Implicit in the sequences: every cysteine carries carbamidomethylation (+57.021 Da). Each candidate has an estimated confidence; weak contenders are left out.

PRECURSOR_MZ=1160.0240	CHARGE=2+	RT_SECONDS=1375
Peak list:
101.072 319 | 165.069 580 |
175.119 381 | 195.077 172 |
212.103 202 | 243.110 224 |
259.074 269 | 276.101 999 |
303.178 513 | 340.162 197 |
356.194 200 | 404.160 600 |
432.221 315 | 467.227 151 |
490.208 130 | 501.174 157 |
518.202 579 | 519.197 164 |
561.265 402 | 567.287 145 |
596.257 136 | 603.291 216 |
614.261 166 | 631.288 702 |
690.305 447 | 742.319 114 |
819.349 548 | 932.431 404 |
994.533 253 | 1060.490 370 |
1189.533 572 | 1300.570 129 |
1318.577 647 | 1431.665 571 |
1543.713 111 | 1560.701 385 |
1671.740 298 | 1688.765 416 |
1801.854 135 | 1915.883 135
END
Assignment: M(ox)QQNIQELEEQLEEEEGAR
Confidence: 99%
Modified residues: oxidation on M1
Molecular formula: C93H151N27O40S
Calculated monoisotopic mass: 2318.0332 Da
Precursor mass error: +0.1 ppm
Backbone bonds with an ion: 16 of 18
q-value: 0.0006
Precursor neutral mass: 2318.033 Da
Residues the ladder does not order: M1-Q2, G17-A18
Annotated peaks: 101.072 -> imm. Q, 175.119 -> y1, 212.103 -> b2-CH4SO, 243.110 -> internal QN, 259.074 -> b2-NH3, 276.101 -> b2, 303.178 -> y3, 340.162 -> b3-CH4SO, 356.194 -> internal QNI, 404.160 -> b3, 432.221 -> y4, 490.208 -> a4, 501.174 -> b4-NH3, 518.202 -> b4, 561.265 -> y5, 567.287 -> b5-CH4SO, 603.291 -> a5, 614.261 -> b5-NH3, 631.288 -> b5, 690.305 -> y6, 742.319 -> b6-NH3, 819.349 -> y7, 932.431 -> y8, 1060.490 -> y9, 1189.533 -> y10, 1300.570 -> y11-H2O, 1318.577 -> y11, 1431.665 -> y12, 1560.701 -> y13, 1671.740 -> y14-NH3, 1688.765 -> y14, 1801.854 -> y15, 1915.883 -> y16

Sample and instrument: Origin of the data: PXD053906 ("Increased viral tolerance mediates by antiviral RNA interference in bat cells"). Origin (species): Pteropus alecto. Conditions of this sample: strain: PaKi (bat kidney cell line); material: cell lysate immunoprecipitate; treatment: Sindbis virus (SINV-GFP) infection; dose: MOI 0.5; time: 24 h post infection; extract: IgG control pull-down. Enzymatic digestion was performed using trypsin. Note that the data were acquired on Q Exactive HF with HCD fragmentation.